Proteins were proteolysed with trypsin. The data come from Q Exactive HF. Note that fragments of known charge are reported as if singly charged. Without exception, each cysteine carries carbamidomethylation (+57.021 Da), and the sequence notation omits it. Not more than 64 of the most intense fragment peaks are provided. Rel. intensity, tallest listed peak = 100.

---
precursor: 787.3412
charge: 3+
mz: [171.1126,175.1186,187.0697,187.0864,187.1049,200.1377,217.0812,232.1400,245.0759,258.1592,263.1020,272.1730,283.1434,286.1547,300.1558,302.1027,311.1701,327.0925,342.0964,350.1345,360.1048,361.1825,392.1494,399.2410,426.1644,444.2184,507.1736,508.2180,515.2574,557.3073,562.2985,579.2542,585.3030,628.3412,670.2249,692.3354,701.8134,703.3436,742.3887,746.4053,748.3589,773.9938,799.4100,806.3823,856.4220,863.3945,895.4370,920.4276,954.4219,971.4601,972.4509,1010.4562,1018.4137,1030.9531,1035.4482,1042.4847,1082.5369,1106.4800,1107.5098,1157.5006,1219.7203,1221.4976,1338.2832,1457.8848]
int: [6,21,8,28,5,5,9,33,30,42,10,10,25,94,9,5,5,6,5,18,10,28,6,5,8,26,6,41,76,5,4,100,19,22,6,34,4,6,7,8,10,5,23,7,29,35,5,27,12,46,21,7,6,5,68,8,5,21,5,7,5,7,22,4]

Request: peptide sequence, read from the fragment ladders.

Since the precursor at m/z 787.3412 has charge 3+, its neutral mass is 2359.002 Da.

From the C-terminus, the y series, with water plus one proton (19.018) as its origin:
y1 175.1186: +156.1008 = R
y2 232.1400: +57.0214 = G
y3 361.1825: +129.0425 = E
y4 508.2180: +147.0355 = M(+15.99)
y5 579.2542: +71.0362 = A
y6 692.3354: +113.0812 = L/I
y7 806.3823: +114.0469 = N
y8 863.3945: +57.0122 = G
y9 920.4276: +57.0331 = G
y10 1035.4482: +115.0206 = perhaps D
y11 1106.4800: +71.0318 = A
y12 1221.4976: +115.0176 = D
Remainder from the last y ion to MH+: 1138.51 = unidentified residues

b series, N-terminal residue first, counted from a proton (1.007):
b2 286.1547: +285.1474 = a mass that would fit E + R, or V + W
b3 399.2410: +113.0863 = L/I
b(n) 585.3030: +186.0620 = a mass that would fit W, or A + D, or E + G
b(n) 748.3589: +163.0559 = Y
b(n) 895.4370: +147.0781 = F
b(n) 1010.4562: +115.0192 = D

Between the cleavages of b 1010.4562 and y 1221.4976, by the precursor mass: 129.06 = E

These steps get as far as {285.1474}L{186.0620}YFDEDA{115.0206}GGNLAM(ox)EGR, leaving the gaps open. Any L could be I.

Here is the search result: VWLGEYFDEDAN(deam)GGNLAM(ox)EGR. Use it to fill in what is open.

285.1474: VW, 285.148 by calculation
186.0620: GE, 186.064 by calculation
115.0206: N(deam), 115.027 by calculation
Whole peptide: calculated 2359.006 Da, measured 2359.002.

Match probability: 0.99
Labelled peaks:
175.12,y1
232.14,y2
361.18,y3
508.22,y4
579.25,y5
692.34,y6
806.38,y7
863.39,y8
920.43,y9
1035.45,y10
1106.48,y11
1221.50,y12
286.15,b2
399.24,b3
585.30,b5
748.36,b6
895.44,b7
1010.46,b8
444.22,y4-CH4SO
515.26,y5-CH4SO
628.34,y6-CH4SO
856.42,y9-CH4SO
1018.41,y10-NH3
1042.48,y11-CH4SO
258.16,a2
557.31,a5
171.11,internal-LG
187.07,internal-GE
217.08,internal-DE-CO
245.08,internal-DE
263.10,internal-FD
300.16,internal-LGE
350.13,internal-GEY
360.10,internal-DED
426.16,internal-YFD
507.17,internal-FDED